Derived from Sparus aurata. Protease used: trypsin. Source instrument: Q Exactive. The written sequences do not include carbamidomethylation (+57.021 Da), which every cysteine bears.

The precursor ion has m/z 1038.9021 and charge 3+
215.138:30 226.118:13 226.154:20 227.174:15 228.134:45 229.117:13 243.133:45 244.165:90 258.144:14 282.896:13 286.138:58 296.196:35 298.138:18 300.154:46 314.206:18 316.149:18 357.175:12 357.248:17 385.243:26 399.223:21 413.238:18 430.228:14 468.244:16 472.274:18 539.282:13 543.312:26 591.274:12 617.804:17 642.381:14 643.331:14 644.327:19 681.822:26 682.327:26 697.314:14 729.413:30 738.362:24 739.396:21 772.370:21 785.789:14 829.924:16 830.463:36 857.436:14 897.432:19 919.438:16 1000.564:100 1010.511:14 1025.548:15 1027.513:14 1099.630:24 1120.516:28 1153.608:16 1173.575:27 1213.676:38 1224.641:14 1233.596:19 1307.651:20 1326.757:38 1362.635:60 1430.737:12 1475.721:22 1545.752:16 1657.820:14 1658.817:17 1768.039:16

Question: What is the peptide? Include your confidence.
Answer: IEGITEEFSNLELLSLINVGLTSVADIPK (firm, 99%)

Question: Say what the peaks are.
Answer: 215.138 -> a2; 226.154 -> y2-H2O; 227.174 -> internal LL; 228.134 -> internal NL; 229.117 -> internal DI; 243.133 -> b2; 244.165 -> y2; 258.144 -> internal SVA; 286.138 -> internal VAD; 296.196 -> internal LLS-H2O; 300.154 -> b3; 314.206 -> internal LLS; 357.175 -> internal NLE; 357.248 -> y3; 385.243 -> a4; 399.223 -> internal VADI; 413.238 -> b4; 472.274 -> y4; 543.312 -> y5; 642.381 -> y6; 643.331 -> b6; 729.413 -> y7; 772.370 -> b7; 830.463 -> y8; 919.438 -> b8; 1000.564 -> y10; 1099.630 -> y11; 1120.516 -> b10; 1213.676 -> y12; 1233.596 -> b11; 1326.757 -> y13; 1362.635 -> b12; 1475.721 -> b13; 1657.820 -> b15-H2O; 1658.817 -> b15-NH3